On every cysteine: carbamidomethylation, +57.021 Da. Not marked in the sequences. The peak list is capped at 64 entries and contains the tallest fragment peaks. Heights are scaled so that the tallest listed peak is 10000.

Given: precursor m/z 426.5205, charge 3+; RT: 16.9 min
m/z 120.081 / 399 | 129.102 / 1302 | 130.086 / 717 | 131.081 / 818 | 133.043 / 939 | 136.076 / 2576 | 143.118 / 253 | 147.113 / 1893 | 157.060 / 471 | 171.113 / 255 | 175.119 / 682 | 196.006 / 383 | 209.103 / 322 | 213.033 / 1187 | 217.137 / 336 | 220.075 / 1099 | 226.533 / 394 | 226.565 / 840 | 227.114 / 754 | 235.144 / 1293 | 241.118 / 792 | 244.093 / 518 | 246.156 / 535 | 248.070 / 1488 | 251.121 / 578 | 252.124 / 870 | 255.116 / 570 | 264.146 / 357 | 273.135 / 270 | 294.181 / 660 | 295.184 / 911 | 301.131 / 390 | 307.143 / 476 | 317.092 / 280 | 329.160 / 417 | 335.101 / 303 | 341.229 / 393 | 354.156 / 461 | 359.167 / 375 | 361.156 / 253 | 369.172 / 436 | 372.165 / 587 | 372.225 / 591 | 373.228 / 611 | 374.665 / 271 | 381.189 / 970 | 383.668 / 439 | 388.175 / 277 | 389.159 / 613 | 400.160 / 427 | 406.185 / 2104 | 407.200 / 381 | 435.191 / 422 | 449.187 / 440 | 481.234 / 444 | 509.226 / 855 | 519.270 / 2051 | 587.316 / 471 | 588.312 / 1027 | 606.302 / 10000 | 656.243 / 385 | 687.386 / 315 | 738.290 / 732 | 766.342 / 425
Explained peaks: 227.114: y2; 381.189: y4; 656.243: y6; 301.131: b2; 372.165: b3; 509.226: b4; 255.116: b4²⁺; 369.172: b6²⁺; 449.187: b7²⁺; 209.103: y2-H2O; 354.156: b3-H2O; 273.135: a2; 481.234: a4; 133.043: immonium C(cam); 136.076: immonium Y
Best candidate: HYAHIDCPGHA (0.85)
Calculated monoisotopic mass: 1276.5407 Da | Error: -0.8 ppm | Share of listed intensity explained: 20% | Backbone bonds with an ion: 7 of 10 | Source protein: Elongation factor Tu (tuf, H9UD99) | Location: 76-86 | Taxon: Fervidobacterium pennivorans | Specificity: one end was not made by the enzyme | Stretches of unproven order: H1-Y2, P8-G9, H10-A11

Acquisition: Species sampled: Fervidobacterium pennivorans DSM 9078. The sample: strain: DSM 9078; genome: CP003260. Digestion was done with trypsin. The instrument was Orbitrap Exploris 480.